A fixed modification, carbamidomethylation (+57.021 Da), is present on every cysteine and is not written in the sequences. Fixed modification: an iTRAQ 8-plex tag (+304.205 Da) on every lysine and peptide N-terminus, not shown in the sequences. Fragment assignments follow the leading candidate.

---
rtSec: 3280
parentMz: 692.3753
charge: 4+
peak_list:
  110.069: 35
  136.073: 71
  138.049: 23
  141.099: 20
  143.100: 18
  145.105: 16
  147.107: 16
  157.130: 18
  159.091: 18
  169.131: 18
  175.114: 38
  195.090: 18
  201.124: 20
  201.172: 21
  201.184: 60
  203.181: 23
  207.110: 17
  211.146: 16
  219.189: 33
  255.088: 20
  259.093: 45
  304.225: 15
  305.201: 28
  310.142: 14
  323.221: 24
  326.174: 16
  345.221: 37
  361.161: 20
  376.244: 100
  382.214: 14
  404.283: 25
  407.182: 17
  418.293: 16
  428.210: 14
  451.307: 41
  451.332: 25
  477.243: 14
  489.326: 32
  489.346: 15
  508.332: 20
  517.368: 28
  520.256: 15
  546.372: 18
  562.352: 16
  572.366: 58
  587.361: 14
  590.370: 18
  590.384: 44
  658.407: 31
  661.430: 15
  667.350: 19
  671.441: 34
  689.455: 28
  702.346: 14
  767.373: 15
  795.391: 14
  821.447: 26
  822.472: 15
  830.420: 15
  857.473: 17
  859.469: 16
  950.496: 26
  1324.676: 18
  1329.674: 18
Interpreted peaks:
m/z 345.221: y3
m/z 587.361: y5
m/z 821.447: y7
m/z 950.496: y8
m/z 1324.676: y11
m/z 376.244: b1
m/z 489.326: b2
m/z 590.384: b3
m/z 689.455: b4
m/z 859.469: b13^2
m/z 572.366: b3-H2O
m/z 671.441: b4-H2O
m/z 110.069: imm. H
m/z 136.073: imm. Y
Proposed peptides:
  AITVFSPDGHLFQVEYALEAVR (0.90)
Modifications: only the fixed ones
Molecular formula: C121[13C]7H196N31[15N]O36
Precursor mass error: +0.9 ppm
Matched intensity: 34%
Neutral mass: 2765.472 Da
Order not fixed by the main ion series: F5-L11, F12-Q13, Y16-A17, L18-E19, A20-R22

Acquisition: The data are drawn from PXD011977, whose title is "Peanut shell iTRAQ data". The origin of the sample is Arachis hypogaea. Sample details: run type: fraction series; material: shell; extract: high-pH reversed-phase peptide fraction; itraq channels: mixed treatment conditions. enzyme=trypsin. Run on TripleTOF 5600.